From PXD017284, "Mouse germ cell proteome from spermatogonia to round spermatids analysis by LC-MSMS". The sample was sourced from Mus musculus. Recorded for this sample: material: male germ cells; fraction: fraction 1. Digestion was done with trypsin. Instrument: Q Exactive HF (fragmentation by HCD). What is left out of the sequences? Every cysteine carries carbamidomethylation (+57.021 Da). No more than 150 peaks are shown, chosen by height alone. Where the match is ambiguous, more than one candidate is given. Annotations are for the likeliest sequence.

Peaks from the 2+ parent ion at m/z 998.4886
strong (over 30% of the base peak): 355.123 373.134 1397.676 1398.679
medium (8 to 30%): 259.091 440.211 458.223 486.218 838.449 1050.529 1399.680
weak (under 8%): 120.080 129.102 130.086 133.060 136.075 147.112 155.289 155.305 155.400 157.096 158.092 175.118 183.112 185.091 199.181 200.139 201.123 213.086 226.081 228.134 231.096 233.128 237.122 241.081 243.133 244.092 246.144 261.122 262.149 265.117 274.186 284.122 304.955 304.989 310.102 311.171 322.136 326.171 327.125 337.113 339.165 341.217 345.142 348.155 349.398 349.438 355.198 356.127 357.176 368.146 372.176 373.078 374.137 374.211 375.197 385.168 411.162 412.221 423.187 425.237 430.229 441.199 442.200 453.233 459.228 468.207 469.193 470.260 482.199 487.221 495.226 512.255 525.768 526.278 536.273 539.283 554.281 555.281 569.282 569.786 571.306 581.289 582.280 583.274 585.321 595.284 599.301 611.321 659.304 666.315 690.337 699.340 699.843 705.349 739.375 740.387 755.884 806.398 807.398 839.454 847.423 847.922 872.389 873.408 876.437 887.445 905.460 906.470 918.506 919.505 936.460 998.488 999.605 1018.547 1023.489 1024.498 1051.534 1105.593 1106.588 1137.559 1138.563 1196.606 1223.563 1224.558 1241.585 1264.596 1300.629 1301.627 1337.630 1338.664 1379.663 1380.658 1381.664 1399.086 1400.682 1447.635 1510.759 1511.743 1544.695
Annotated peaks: 175.118 y1, 375.197 y3, 512.255 y4, 611.321 y5, 739.375 y6, 838.449 y7, 1050.529 y9, 525.768 y9²⁺, 1137.559 y10, 569.282 y10²⁺, 1300.629 y11, 1397.676 y12, 699.340 y12²⁺, 1510.759 y13, 755.884 y13²⁺, 259.091 b2, 373.134 b3, 486.218 b4, 599.301 b5, 158.092 y1-NH3, 495.226 y4-NH3, 1379.663 y12-H2O, 1380.658 y12-NH3, 690.337 y12-H2O²⁺, 241.081 b2-H2O, 355.123 b3-H2O, 468.207 b4-H2O, 469.193 b4-NH3, 581.289 b5-H2O, 582.280 b5-NH3, 231.096 a2, 345.142 a3, 458.223 a4, 571.306 a5, 998.488 precursor²⁺, 157.096 internal SP-CO, 185.091 internal SP, 200.139 internal NL-CO, 213.086 internal PD, 226.081 internal EN-H2O, 228.134 internal NL, 233.128 internal PY-CO, 244.092 internal EN, 261.122 internal PY, 339.165 internal ENL-H2O, 341.217 internal NLI, 348.155 internal PYS, 357.176 internal ENL, 440.211 internal PDVQ, 470.260 internal ENLI, 539.283 internal PDVQV, 659.304 internal PYSPDV, 136.075 imm. Y, 356.127 b3-H2O iso1, 374.137 b3 iso1, 459.228 a4 iso1, 487.221 b4 iso1, 569.786 y10²⁺ iso1, 699.843 y12²⁺ iso1, 839.454 y7 iso1, 1051.534 y9 iso1, 1138.563 y10 iso1, 1301.627 y11 iso1, 1381.664 y12-NH3 iso1, 1398.679 y12 iso1, 1399.680 y12 iso2, 1400.682 y12 iso3
Suggested sequence: EENLIPYSPDVQVHAER [very strong, 99%]
Formula: C87H134N24O30; Monoisotopic mass: 1994.9698 Da; Mass error: -3.6 ppm; Explained intensity: 82%; Bonds covered: 13 of 16; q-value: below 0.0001; Source protein: ER membrane protein complex subunit 1 (Emc1, Q8C7X2); Residues: 896-912; Species: Mus musculus; Neutral mass: 1994.963 Da